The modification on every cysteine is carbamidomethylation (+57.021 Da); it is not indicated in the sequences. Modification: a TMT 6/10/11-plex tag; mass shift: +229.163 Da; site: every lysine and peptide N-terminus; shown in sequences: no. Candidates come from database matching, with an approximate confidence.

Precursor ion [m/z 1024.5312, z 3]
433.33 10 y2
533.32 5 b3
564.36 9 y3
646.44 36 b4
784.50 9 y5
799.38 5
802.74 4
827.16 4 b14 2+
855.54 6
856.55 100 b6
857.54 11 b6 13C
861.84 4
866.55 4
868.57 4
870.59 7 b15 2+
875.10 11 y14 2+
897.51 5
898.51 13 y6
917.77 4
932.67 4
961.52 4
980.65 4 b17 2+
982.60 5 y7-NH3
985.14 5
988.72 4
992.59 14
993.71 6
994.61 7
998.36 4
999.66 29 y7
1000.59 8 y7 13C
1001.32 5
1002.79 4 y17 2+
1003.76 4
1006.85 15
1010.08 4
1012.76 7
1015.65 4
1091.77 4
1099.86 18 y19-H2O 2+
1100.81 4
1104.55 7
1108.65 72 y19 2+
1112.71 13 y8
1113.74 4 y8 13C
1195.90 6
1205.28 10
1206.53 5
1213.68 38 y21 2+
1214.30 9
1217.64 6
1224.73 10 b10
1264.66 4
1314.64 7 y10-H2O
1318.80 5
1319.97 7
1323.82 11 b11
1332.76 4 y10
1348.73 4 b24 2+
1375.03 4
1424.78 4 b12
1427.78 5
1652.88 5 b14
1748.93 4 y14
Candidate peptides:
  SDTIPIPN[Deamidated]GVVTNNSGYITNGYMGK: good, 90%
PTMs: deamidation on N8 | Chemical formula: C129[13C]8H217N31[15N]2O44S | Monoisotopic mass: 3070.5687 Da | Explained intensity: 70% | Bond coverage: 16 of 24 | Taxon: Homo sapiens | Neutral mass: 3070.572 Da | Stretches of unproven order: S1-T3, P5-I6, P7-N8, G9-V10, G16-Y17, G21-Y22

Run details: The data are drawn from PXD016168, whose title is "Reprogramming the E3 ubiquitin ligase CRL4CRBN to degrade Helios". In terms of species, the sample is from Homo sapiens. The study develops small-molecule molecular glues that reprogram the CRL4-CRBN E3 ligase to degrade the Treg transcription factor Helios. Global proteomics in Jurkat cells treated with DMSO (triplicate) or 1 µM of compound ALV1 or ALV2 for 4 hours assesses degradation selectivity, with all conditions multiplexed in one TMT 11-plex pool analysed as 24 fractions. Recorded for this sample: run type: fraction series; strain: Jurkat; material: cells; health: T-cell acute lymphoblastic leukemia cell line; time: 4 hours; tmt channels: vehicle (DMSO) x3, ALV1 1 µM, ALV2 1 µM; fraction: 15. For digestion, trypsin was used. Instrument = Orbitrap Fusion Lumos; fragmentation = CID. MS2 resolution: low (0.5 m/z tolerance).